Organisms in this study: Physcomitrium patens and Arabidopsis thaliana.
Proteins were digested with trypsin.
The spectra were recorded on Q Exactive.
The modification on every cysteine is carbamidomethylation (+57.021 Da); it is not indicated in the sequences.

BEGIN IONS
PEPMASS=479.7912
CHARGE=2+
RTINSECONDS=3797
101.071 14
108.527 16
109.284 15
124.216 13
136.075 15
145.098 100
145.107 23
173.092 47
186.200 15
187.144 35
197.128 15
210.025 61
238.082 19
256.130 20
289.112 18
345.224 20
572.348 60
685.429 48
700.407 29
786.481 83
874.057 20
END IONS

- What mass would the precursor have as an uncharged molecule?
  957.568 Da, the result of (m/z minus 1.00728) times 2.

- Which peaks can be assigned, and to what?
  345.224: y3
572.348: y5
685.429: y6
786.481: y7
173.092: b2
256.130: b3-18
145.098: a2

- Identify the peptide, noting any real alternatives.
  TATINLGLR
Probability correct: 0.99
Not ruled out: none in contention